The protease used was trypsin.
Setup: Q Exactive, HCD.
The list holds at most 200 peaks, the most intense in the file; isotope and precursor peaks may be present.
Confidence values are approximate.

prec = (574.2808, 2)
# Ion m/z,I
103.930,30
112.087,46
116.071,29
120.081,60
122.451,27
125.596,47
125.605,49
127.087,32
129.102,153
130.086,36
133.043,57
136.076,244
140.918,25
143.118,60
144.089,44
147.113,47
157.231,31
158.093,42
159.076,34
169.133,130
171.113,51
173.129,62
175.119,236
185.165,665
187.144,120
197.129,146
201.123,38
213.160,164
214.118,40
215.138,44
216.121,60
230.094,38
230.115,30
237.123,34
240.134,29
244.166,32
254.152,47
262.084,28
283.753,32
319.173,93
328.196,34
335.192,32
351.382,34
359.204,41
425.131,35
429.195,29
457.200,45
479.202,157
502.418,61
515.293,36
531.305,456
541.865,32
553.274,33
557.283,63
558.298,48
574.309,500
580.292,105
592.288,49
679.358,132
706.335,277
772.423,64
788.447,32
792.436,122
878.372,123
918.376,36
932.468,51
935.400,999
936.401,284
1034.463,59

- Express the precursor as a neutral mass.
  Computed: 1146.547 Da. Method: (m/z − 1.00728) × 2.

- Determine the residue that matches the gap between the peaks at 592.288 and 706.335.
  A gap of 114.047 fits asparagine (N), residue mass 114.043.

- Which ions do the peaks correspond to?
  112.09 = immonium R-NH3; 133.04 = immonium C(cam); 158.09 = y1-NH3; 175.12 = y1; 185.17 = a2; 213.16 = b2; 214.12 = int VGG; 319.17 = y3; 479.20 = y4; 592.29 = y5; 706.34 = y6; 878.37 = y8; 918.38 = y9-NH3; 935.40 = y9; 936.40 = y9 isotope; 1034.46 = y10

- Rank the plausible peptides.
  * LVGGDNLC[Carbamidomethyl]SGR	confident, 99%

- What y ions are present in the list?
  y1, y3, y4, y5, y6, y8, y9 and y10.

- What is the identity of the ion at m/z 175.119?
  Peak at m/z 175.119, assigned y1: the last residue (R), charge 1+.